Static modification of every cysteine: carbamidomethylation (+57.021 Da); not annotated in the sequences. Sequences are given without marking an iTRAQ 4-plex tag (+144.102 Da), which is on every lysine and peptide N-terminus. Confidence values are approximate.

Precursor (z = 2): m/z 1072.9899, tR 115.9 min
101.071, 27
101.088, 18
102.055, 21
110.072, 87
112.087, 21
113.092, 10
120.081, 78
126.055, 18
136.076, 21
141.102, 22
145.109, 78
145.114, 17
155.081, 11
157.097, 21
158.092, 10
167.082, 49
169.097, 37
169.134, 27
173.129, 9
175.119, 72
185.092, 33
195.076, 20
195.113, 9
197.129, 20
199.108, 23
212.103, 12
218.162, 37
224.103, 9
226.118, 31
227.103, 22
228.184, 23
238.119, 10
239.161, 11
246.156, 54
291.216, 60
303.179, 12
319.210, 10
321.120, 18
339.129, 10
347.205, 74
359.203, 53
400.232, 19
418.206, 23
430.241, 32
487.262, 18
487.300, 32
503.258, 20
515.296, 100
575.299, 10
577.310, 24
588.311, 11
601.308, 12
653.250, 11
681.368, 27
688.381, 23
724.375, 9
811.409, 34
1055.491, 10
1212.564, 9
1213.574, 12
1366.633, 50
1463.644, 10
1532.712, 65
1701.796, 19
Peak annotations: 175.119 = y1, 359.203 = y3, 430.241 = y4, 577.310 = y5, 724.375 = y6, 811.409 = y7, 1212.564 = y11, 1366.633 = y13, 246.156 = b1, 347.205 = b2, 515.296 = b4, 158.092 = y1-NH3, 1532.712 = y15-H3PO4, 681.368 = b6-H3PO4, 218.162 = a1, 319.210 = a2, 487.300 = a4, 141.102 = internal PA-CO, 155.081 = internal PG, 157.097 = internal PS-CO, 167.082 = internal PS-H2O, 169.097 = internal PA, 185.092 = internal PS, 199.108 = internal TP, 102.055 = E immonium, 112.087 = R-NH3 immonium, 120.081 = F immonium, 145.109 = tag ion, 1213.574 = y11 M+1
Call: TTPAPS(ph)PGSANESFFAPSR
Reliability: 99%
Chemical formula: C88[13C]3H138N24[15N]O33P
Error: -2.1 ppm
Cleavages seen: 11 of 18
Neutral mass: 2143.965 Da
Order not fixed by the main ion series: P3-A4, P5-S6, P7-G8, S9-E12, P17-S18

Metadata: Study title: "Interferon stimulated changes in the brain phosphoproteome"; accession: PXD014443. The sample under study is from Mus musculus. Experimental condition: material: primary astrocytes; extract: singly phosphorylated peptides; fraction: 2. The enzyme used for digestion was trypsin. Measurements were performed with Q Exactive as the instrument.